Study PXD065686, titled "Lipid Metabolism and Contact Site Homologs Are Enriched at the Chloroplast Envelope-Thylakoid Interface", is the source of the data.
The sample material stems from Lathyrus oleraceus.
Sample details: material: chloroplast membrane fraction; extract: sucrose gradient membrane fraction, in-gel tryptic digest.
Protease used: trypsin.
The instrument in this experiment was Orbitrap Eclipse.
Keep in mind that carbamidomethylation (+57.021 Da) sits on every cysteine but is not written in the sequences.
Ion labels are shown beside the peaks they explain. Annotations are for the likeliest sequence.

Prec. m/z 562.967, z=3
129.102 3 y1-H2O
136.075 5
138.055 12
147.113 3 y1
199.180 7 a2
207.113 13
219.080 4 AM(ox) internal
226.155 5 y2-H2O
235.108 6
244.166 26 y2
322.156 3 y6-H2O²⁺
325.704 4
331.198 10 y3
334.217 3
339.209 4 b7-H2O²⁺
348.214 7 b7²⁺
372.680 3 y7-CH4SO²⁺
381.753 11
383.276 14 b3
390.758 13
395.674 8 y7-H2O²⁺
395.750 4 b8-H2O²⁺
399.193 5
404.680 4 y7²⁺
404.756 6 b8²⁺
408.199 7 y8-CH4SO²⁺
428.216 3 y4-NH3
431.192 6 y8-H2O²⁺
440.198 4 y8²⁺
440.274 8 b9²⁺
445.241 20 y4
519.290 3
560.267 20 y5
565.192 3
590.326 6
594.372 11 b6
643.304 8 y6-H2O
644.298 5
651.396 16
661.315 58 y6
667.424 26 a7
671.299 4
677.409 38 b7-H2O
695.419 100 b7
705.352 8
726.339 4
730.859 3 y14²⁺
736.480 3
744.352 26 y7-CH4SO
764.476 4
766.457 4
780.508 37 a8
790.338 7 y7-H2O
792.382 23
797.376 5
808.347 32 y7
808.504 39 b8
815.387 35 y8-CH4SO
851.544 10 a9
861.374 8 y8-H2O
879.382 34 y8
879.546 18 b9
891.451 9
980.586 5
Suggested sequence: LLRPGGTIAM(ox)TDNSPK - 99%
Mods: oxidation on M10 | Chemical formula: C71H123N21O24S | Calculated monoisotopic mass: 1685.8771 Da | Cleavages seen: 12 of 15 | Protein's organism: Pisum sativum
Likely also present: AYVSDALSSGR (2+), giving b2 235.108, y5 519.290, y6 590.326, y7 705.352, y8 792.382, y9 891.451